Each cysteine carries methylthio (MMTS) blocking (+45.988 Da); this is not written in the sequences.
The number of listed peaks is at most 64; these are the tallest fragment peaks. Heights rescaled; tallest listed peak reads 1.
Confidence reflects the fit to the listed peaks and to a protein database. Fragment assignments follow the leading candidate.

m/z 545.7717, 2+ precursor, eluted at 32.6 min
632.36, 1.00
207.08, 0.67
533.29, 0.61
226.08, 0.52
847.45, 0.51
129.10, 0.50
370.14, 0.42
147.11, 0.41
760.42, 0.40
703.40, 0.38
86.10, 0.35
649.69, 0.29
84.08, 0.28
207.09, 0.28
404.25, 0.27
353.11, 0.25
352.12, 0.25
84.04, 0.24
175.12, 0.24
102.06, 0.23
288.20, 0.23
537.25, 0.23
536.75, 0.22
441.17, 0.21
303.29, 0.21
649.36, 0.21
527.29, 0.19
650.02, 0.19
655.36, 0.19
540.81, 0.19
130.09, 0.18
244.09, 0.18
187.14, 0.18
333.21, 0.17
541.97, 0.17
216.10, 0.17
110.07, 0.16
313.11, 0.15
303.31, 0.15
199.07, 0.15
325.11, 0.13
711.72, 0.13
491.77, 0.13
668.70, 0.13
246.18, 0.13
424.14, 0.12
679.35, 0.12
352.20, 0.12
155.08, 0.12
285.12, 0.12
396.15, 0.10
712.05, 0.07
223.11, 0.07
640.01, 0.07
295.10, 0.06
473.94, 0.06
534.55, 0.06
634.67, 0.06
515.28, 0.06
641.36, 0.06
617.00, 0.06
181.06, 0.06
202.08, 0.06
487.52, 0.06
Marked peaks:
147.11 → y1
246.18 → y2
333.21 → y3
404.25 → y4
533.29 → y5
632.36 → y6
703.40 → y7
760.42 → y8
847.45 → y9
244.09 → b2
129.10 → y1-H2O
130.09 → y1-NH3
515.28 → y5-H2O
226.08 → b2-H2O
313.11 → b3-H2O
370.14 → b4-H2O
441.17 → b5-H2O
102.06 → a1
216.10 → a2
202.08 → int. NS
84.04 → imm. E-H2O
84.08 → imm. K-NH3
Suggested sequence: ENSGAVEASVK
Estimated confidence: 0.99
Intensity explained: 51% | Bonds covered: 9 of 10 | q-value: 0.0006 | From protein: Protein virilizer homolog (Virma, A2AIV2) | Protein positions: 374-384 | Taxon: Mus musculus | Order not fixed by the main ion series: E1-N2

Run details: Species: Mus musculus. The sample: strain: TSGFP trophoblast stem cell line; material: trophoblast stem cells; genotype: Tbl1x-3xFlag overexpression; treatment: PD0325901; dose: 3 µM; extract: anti-FLAG co-immunoprecipitation of nuclear extract, on-bead digest; method: Q Exactive HF. The proteins underwent trypsin digestion. Fragmentation used: HCD.